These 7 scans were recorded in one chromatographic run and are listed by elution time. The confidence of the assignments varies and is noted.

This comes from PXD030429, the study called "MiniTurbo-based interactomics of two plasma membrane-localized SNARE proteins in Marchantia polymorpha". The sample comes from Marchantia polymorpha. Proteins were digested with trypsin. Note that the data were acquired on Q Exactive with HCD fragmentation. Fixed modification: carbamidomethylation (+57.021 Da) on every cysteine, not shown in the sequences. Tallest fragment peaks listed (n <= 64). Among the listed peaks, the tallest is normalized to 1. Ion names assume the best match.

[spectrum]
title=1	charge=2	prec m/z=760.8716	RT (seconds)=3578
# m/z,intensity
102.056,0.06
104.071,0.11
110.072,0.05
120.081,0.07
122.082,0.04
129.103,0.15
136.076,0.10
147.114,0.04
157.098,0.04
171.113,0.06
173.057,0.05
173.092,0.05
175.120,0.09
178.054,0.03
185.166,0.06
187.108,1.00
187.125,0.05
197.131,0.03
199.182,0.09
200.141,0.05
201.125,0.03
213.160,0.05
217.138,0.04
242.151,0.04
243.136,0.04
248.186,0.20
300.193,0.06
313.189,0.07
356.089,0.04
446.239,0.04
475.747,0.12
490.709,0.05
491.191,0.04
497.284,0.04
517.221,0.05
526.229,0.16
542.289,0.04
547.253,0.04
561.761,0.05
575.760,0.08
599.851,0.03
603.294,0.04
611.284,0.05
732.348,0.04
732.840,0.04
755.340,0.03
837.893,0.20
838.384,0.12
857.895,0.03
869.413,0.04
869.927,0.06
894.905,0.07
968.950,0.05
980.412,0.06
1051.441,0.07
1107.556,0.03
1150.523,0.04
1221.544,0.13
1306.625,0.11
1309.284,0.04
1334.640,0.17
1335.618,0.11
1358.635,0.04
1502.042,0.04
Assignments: 102.056 -> imm. E, 136.076 -> imm. Y, 171.113 -> internal-AV, 187.108 -> y2, 242.151 -> internal-AVA, 300.193 -> y3, 490.709 -> b10 2+, 517.221 -> b11-H2O 2+, 526.229 -> b11 2+, 575.760 -> b12 2+, 611.284 -> b13 2+, 732.348 -> y15 2+, 980.412 -> b10, 1051.441 -> b11, 1150.523 -> b12, 1221.544 -> b13, 1334.640 -> b14
Assignment: GRGGSTGYEDAVALPA (85%)
Modifications: none
Theoretical neutral mass: 1519.7267 Da
Precursor mass error: +1.3 ppm
Protein's organism: Marchantia polymorpha
Peptide ends: one end was not made by the enzyme

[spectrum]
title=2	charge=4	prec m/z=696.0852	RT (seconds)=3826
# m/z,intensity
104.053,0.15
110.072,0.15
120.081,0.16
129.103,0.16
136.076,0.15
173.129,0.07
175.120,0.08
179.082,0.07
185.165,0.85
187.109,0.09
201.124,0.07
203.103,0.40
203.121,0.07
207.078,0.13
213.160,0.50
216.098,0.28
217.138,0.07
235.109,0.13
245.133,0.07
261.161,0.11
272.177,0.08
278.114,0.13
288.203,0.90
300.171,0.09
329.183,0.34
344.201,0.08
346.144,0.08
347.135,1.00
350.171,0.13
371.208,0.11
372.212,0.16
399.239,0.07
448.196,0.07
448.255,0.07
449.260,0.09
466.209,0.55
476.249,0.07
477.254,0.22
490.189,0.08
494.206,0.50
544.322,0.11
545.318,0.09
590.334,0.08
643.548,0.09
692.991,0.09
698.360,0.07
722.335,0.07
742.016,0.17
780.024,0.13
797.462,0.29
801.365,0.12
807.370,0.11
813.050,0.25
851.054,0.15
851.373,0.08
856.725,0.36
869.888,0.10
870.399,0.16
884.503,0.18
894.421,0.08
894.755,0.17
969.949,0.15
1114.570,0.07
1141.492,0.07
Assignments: 104.053 -> imm. M, 110.072 -> imm. H, 120.081 -> imm. F, 175.120 -> y1, 185.165 -> a2, 213.160 -> b2, 216.098 -> internal-SAG, 288.203 -> y2, 344.201 -> b3, 346.144 -> internal-MVD, 698.360 -> y6, 722.335 -> y14 2+, 780.024 -> y22 3+, 801.365 -> y16 2+, 813.050 -> y23 3+, 856.725 -> y24 3+, 869.888 -> y17 2+, 894.421 -> y25 3+, 894.755 -> y25 3+ isotope, 969.949 -> y19 2+
Assignment: VLMVDFHSLHSASAGGSRDDHSADLR with an M+1 precursor (90%)
Modifications: none
Theoretical neutral mass: 2779.3096 Da
Protein's organism: Marchantia polymorpha

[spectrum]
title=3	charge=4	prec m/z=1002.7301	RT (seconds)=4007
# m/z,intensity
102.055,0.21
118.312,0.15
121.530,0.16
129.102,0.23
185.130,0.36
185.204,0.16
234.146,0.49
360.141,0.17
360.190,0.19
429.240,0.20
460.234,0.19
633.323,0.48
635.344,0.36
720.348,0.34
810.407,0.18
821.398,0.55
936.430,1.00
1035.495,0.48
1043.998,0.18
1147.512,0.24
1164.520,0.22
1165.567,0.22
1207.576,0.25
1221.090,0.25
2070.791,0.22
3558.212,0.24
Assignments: 102.055 -> imm. E, 129.102 -> y1-H2O, 185.130 -> b2, 234.146 -> y2, 360.141 -> internal-TEE, 633.323 -> y6, 720.348 -> y7, 810.407 -> b8-H2O, 821.398 -> y8, 936.430 -> y9, 1035.495 -> y10, 1147.512 -> y11-NH3, 1164.520 -> y11, 1221.090 -> b24 2+
Assignment: LALNEEASKGESGASPQDQN[+0.9840]KVVSTATEEVDTSGNEVSK with an M+1 precursor (20%) or LALN[+0.9840]EEASKGESGASPQDQNKVVSTATEEVDTSGNEVSK with an M+1 precursor (20%) or LALNEEASKGESGASPQDQNKVVSTATEEVDTSGNEVSK with an M+2 precursor (5%) or LALNEEASKGESGASPQ[+0.9840]DQNKVVSTATEEVDTSGNEVSK with an M+1 precursor (5%)

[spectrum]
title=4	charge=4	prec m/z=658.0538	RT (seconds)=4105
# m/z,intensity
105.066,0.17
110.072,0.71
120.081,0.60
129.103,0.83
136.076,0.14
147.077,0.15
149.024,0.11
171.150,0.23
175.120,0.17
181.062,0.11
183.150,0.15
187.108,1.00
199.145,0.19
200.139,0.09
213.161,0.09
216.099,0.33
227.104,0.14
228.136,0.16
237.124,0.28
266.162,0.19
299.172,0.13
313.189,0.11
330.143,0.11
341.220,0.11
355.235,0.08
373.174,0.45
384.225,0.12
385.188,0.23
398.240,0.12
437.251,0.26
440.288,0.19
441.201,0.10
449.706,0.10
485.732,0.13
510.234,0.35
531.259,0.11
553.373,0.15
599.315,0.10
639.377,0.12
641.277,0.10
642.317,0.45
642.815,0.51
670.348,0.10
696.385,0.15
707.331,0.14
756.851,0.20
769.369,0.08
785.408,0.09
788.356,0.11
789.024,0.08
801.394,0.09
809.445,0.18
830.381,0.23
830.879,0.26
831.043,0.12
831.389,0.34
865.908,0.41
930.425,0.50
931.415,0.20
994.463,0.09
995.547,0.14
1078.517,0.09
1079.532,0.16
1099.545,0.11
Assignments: 110.072 -> imm. H, 120.081 -> imm. F, 136.076 -> imm. Y, 175.120 -> y1, 266.162 -> b2, 373.174 -> internal-KED, 385.188 -> b6 2+, 437.251 -> y3, 441.201 -> b7-NH3 2+, 449.706 -> b7 2+, 510.234 -> b4, 641.277 -> b5, 642.317 -> y9 2+, 642.815 -> y9 2+ isotope, 756.851 -> y11 2+, 769.369 -> b6, 788.356 -> y18 3+, 830.381 -> y12 2+, 830.879 -> y12 2+ isotope, 831.043 -> y19 3+, 865.908 -> y13 2+, 930.425 -> y14 2+, 994.463 -> y15 2+
Assignment: HKEDMKEAFNDERPWYDVYR with an M+1 precursor (99%)
Modifications: none
Theoretical neutral mass: 2627.1863 Da
Protein's organism: Marchantia polymorpha

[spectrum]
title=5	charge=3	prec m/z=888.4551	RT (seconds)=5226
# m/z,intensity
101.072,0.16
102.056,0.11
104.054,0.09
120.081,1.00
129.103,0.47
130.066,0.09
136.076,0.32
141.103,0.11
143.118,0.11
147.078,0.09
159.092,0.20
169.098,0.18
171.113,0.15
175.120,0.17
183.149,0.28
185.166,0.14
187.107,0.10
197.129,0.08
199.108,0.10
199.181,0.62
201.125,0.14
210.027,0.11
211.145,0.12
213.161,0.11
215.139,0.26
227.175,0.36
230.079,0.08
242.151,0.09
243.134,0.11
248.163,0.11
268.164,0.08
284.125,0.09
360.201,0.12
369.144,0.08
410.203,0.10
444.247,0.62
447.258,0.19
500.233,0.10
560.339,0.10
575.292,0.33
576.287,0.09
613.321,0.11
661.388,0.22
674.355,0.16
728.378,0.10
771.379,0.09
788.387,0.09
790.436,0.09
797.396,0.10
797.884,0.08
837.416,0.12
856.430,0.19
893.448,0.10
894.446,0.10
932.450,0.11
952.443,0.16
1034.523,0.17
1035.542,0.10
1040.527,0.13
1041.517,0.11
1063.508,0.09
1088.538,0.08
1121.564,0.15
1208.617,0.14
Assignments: 101.072 -> imm. Q, 102.056 -> imm. E, 120.081 -> imm. F, 129.103 -> y1-H2O, 199.181 -> a2, 227.175 -> b2, 248.163 -> y2, 444.247 -> y8 2+, 447.258 -> y4, 500.233 -> internal-LEEQ, 560.339 -> y5, 613.321 -> b5, 661.388 -> y6, 771.379 -> b13 2+, 790.436 -> y7, 1208.617 -> y11
Assignment: LLEEQLKELENDSSFPETLAQTK with an M+1 precursor (90%)
Modifications: none
Theoretical neutral mass: 2661.3385 Da

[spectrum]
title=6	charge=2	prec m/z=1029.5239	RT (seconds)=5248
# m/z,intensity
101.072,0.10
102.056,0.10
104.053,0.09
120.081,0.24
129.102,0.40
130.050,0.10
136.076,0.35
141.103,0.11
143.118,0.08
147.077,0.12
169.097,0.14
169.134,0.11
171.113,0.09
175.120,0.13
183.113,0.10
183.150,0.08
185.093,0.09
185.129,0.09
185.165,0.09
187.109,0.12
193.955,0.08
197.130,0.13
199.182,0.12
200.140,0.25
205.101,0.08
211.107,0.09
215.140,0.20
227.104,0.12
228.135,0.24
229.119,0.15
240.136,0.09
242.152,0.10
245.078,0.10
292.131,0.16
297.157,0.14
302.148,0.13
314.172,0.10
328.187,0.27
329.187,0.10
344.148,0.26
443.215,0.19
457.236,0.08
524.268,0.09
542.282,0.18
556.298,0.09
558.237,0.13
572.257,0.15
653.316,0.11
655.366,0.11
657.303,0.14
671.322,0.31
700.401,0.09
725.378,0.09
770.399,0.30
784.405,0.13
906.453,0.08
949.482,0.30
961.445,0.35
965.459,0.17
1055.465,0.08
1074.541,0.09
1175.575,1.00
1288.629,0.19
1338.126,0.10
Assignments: 102.056 -> imm. E, 197.130 -> y2-H2O, 211.107 -> b2-H2O, 215.140 -> y2, 228.135 -> internal-LGG, 229.119 -> b2, 314.172 -> internal-DVV, 328.187 -> b3, 344.148 -> internal-VDE, 443.215 -> internal-VVDE, 524.268 -> b5-H2O, 542.282 -> b5, 653.316 -> b6-H2O, 671.322 -> b6, 770.399 -> b7, 906.453 -> y18-H2O 2+, 949.482 -> y10, 1175.575 -> y12, 1288.629 -> y13
Assignment: LDVVDEVIPEPLGGAHSDPV (90%)
Modifications: none
Theoretical neutral mass: 2057.0317 Da
Precursor mass error: +0.8 ppm
Protein's organism: Marchantia polymorpha
Peptide ends: one end was not made by the enzyme

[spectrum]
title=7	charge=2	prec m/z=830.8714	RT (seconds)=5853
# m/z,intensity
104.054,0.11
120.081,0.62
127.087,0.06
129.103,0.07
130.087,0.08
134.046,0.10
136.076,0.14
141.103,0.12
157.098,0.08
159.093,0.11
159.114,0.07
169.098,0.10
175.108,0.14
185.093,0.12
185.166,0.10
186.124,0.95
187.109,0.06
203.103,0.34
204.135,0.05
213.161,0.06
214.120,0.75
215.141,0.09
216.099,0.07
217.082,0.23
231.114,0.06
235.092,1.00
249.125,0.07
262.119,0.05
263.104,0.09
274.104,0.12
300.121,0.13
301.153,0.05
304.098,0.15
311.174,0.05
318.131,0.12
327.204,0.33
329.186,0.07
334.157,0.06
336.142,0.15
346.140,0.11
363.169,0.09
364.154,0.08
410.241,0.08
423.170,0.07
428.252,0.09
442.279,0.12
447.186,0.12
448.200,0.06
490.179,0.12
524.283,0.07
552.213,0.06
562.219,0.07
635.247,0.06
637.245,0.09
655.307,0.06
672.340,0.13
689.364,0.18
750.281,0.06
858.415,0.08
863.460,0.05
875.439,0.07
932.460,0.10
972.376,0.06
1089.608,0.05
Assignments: 104.054 -> imm. M, 120.081 -> imm. F, 134.046 -> y1, 159.093 -> imm. W, 175.108 -> internal-TT-CO, 185.093 -> internal-TT-H2O, 185.166 -> internal-VL-CO, 186.124 -> a2, 203.103 -> internal-TT, 213.161 -> internal-VL, 214.120 -> b2, 215.141 -> internal-LT, 216.099 -> internal-TN, 217.082 -> y2-H2O, 231.114 -> internal-FT-H2O, 235.092 -> y2, 249.125 -> internal-FT, 262.119 -> internal-NF, 263.104 -> internal-DF, 304.098 -> internal-GMD, 311.174 -> internal-LTN-H2O, 318.131 -> y3-H2O, 327.204 -> b3, 329.186 -> internal-LTN, 334.157 -> internal-FW, 336.142 -> y3, 346.140 -> internal-DFT-H2O, 363.169 -> internal-TNF, 364.154 -> internal-DFT, 410.241 -> b4-H2O, 428.252 -> b4, 448.200 -> internal-NFW, 490.179 -> internal-WGMD, 524.283 -> b5-H2O, 672.340 -> b6-NH3, 689.364 -> b6, 858.415 -> b7-NH3, 875.439 -> b7, 932.460 -> b8, 972.376 -> y8
Assignment: NVLTNFWGMDFTTD (99%)
Modifications: none
Theoretical neutral mass: 1659.7239 Da
Precursor mass error: +2.6 ppm
Peptide ends: one end was not made by the enzyme